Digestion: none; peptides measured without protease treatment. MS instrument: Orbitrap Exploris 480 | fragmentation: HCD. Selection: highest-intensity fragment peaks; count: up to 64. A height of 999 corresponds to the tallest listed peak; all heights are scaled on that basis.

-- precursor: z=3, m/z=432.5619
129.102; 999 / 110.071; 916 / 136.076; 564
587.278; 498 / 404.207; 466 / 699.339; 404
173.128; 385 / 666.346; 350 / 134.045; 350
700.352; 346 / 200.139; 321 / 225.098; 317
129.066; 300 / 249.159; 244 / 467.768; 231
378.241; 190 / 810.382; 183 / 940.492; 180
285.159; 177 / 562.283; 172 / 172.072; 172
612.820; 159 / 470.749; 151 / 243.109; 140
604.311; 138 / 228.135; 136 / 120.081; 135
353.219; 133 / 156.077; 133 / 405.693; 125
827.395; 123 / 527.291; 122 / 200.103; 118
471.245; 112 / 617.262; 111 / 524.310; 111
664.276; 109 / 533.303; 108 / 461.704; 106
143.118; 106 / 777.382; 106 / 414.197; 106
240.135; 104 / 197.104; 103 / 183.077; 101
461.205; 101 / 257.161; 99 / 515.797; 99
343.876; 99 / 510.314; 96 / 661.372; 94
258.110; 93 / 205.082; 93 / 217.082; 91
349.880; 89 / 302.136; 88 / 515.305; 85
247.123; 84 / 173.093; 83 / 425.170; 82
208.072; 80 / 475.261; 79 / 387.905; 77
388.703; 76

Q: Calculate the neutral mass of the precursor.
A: 1294.664 Da, where the mass equals 3 times (m/z − 1.00728).

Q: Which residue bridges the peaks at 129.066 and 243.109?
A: Gap of 114.043 observed, consistent with residue mass 114.043 for asparagine (N).

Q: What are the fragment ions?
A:
H immonium: 110.071
b2: 129.066
b3-H2O: 225.098
b3: 243.109
y2-H2O: 258.110
y7-NH3^2: 405.693
y7^2: 414.197
y8^2: 470.749
b9^2: 475.261
y9^2: 527.291
y5: 562.283
y11-NH3^2: 604.311
y11^2: 612.820
y6: 699.339
y7-NH3: 810.382
y7: 827.395
y8: 940.492

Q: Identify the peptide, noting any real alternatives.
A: AGNILQHSKAQE (99%)

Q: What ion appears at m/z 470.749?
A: m/z: 470.749 | Ion: y8^2 | Description: the last 8 residues (LQHSKAQE), charge 2+

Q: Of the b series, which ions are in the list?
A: b2, b3 and b9.